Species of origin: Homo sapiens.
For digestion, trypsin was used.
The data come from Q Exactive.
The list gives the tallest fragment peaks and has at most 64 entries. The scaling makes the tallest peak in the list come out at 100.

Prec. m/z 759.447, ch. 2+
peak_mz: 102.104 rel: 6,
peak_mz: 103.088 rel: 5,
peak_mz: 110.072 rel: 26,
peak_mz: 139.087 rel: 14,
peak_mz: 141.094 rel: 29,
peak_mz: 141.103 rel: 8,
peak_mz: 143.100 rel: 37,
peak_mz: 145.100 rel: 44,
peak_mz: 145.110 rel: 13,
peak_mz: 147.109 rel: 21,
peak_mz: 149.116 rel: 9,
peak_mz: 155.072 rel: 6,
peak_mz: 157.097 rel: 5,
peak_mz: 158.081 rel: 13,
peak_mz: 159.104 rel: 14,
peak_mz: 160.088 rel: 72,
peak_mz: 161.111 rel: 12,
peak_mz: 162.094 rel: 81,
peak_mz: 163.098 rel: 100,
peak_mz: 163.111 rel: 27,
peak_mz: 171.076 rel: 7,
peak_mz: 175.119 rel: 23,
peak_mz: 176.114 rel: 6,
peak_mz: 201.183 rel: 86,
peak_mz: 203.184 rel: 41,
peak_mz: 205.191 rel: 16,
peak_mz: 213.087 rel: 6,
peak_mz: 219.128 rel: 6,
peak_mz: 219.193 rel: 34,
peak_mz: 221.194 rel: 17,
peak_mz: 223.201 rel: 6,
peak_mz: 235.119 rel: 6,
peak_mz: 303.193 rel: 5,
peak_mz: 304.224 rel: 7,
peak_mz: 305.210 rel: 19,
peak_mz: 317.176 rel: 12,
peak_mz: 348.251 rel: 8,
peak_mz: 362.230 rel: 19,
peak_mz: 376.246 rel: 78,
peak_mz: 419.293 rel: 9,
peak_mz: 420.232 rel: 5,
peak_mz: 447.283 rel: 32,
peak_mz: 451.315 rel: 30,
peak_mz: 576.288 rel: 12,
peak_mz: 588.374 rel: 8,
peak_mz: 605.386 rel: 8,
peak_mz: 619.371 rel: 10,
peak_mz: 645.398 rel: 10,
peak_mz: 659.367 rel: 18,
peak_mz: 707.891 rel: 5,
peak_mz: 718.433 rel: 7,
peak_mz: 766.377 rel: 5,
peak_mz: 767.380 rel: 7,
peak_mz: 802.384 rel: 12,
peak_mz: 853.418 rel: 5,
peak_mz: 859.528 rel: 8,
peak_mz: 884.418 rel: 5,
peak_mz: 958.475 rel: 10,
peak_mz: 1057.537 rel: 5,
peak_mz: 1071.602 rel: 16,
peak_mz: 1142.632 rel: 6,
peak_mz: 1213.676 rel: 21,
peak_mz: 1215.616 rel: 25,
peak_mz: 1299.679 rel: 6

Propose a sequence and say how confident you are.
[iTRAQ8plex]-AAPDITGHK[iTRAQ8plex]
Confidence: 99%

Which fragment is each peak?
Imm-H 110.072 | intact tag 305.210 | a1 348.251 | b1 376.246 | a2 419.293 | b2 447.283 | y1 451.315 | y2 588.374 | y3 645.398 | b4 659.367 | y5 859.528 | y7 1071.602 | y8 1142.632

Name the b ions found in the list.
b1, b2 and b4.

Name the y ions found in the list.
y1, y2, y3, y5, y7 and y8.

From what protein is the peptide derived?
Neuroplastin (NPTN, Q9Y639), residues 236 to 244.

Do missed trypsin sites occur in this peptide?
Zero missed sites.